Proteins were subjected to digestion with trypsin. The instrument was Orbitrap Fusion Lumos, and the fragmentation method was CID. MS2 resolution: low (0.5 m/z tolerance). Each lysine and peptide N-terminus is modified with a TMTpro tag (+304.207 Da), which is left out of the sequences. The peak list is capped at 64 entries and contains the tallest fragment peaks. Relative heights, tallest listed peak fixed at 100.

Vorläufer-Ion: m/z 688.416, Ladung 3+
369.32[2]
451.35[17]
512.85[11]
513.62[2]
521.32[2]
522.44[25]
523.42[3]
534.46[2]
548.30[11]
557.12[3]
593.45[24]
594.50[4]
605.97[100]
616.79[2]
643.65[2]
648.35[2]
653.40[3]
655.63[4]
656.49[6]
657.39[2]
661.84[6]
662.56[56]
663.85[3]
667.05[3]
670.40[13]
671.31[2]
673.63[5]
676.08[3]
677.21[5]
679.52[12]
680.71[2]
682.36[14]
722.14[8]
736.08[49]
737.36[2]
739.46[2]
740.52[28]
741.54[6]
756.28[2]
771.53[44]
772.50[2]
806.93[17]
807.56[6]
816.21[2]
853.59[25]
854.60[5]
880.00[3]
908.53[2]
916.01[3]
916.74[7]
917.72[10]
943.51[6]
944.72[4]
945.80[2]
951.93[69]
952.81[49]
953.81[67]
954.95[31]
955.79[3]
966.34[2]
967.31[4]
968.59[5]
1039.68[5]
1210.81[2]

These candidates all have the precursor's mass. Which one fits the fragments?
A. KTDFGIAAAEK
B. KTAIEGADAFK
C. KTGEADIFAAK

The answer is C. Matched b and y fragment ions: 8 for A, 6 for B and 18 for C.

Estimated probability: 0.99
Marked peaks:
m/z 451.35: y1
m/z 512.85: b4 2+
m/z 522.44: y2
m/z 523.42: y2 isotope
m/z 548.30: b5 2+
m/z 593.45: y3
m/z 594.50: y3 isotope
m/z 605.97: b6 2+
m/z 662.56: b7 2+
m/z 663.85: y10 2+
m/z 682.36: precursor-H2O 3+
m/z 736.08: b8 2+
m/z 740.52: y4
m/z 741.54: y4 isotope
m/z 771.53: b9 2+
m/z 806.93: b10 2+
m/z 853.59: y5
m/z 854.60: y5 isotope
m/z 968.59: y6
m/z 1039.68: y7
m/z 1210.81: b6